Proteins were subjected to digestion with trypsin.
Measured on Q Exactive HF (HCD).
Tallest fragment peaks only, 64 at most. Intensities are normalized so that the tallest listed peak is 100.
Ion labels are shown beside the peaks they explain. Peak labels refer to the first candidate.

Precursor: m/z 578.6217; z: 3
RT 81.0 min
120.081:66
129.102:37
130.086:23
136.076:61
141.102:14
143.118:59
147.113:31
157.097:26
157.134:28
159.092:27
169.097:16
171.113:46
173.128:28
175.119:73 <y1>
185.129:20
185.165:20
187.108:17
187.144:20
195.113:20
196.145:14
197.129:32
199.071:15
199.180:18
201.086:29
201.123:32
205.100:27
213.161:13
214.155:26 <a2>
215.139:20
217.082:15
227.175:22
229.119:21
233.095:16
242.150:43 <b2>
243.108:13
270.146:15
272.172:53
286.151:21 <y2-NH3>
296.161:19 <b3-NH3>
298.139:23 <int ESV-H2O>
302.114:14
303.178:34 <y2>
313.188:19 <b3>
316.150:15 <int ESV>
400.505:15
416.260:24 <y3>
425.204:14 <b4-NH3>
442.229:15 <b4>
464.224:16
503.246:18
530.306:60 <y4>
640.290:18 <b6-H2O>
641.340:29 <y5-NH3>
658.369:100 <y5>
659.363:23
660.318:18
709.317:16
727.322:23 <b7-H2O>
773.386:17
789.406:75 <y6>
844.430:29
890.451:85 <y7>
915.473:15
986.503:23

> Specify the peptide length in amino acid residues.
15 amino acid residues.

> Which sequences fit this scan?
1. QLAESESVTMQNLQR, near certain, 99%

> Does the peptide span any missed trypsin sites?
No, none.

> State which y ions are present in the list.
y1, y2, y3, y4, y5, y6 and y7.

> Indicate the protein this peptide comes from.
Paramyosin (unc-15, P10567, Caenorhabditis elegans), residues 809 to 823.